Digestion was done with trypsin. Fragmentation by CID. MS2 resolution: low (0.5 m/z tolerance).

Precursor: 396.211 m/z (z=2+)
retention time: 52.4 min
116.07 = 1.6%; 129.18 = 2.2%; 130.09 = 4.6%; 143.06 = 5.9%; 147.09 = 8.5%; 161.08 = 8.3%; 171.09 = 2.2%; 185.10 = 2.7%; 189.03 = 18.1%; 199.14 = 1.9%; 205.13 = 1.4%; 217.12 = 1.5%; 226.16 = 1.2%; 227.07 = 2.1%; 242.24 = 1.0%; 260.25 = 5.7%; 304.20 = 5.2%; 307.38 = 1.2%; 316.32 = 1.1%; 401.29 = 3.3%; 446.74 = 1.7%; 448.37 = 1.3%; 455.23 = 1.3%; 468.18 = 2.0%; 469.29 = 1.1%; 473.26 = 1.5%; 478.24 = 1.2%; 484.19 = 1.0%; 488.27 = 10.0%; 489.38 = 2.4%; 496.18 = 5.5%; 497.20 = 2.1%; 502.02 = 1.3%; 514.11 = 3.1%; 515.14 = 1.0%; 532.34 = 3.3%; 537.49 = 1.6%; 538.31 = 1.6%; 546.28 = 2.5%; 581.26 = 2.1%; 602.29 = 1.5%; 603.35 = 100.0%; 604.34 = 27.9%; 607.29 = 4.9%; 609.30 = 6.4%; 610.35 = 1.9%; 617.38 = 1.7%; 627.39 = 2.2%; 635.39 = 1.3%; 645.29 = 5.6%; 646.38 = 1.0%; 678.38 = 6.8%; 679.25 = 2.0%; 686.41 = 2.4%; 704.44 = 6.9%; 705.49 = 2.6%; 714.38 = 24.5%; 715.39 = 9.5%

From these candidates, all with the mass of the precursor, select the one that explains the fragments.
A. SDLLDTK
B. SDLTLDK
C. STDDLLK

Choice C, STDDLLK. Series b and y, matched ions: 4 for A, 4 for B and 9 for C.

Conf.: 99%
Fragment annotation: 129.18 [y1-H2O], 130.09 [y1-NH3], 147.09 [y1], 161.08 [a2], 171.09 [b2-H2O], 189.03 [b2], 260.25 [y2], 304.20 [b3], 401.29 [b4-H2O], 488.27 [y4], 489.38 [y4 13C], 532.34 [b5], 603.35 [y5], 604.34 [y5 13C], 627.39 [b6-H2O], 645.29 [b6], 646.38 [b6 13C], 686.41 [y6-H2O], 704.44 [y6], 705.49 [y6 13C]